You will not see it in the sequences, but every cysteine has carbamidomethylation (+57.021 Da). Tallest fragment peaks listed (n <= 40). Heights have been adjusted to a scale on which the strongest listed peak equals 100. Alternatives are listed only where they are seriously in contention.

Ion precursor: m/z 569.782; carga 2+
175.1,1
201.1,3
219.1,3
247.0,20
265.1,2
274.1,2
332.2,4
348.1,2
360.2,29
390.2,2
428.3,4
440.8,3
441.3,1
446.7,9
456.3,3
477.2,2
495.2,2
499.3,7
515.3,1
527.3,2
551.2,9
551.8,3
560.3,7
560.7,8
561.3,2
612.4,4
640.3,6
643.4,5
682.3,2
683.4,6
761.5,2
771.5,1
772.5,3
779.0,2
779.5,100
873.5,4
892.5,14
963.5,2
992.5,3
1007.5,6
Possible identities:
1. MDIPYCIVK, 0.99
Chemical formula: C51H83N11O14S2; Theoretical neutral mass: 1137.5562 Da; Protein's organism: Prymnesium parvum; Neutral mass: 1137.549 Da
Assignments: 682.3 = y5, 779.5 = y6 +P, 892.5 = y7 +I, 446.7 = y7++, 1007.5 = y8 +D, 247.0 = b2 +MD, 360.2 = b3 +I, 992.5 = b8, 219.1 = a2, 332.2 = a3, 560.7 = prec-H2O++

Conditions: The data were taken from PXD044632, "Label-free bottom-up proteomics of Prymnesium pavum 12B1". The analysed material came from Prymnesium parvum. Conditions of this sample: strain: 12B1; material: lyophilized cell pellet; extract: tryptic peptides (urea/SDS lysate). The proteins were cleaved with trypsin. Mass spectrometer Orbitrap Fusion, fragmentation CID. Fragment m/z values are accurate only to about 0.5.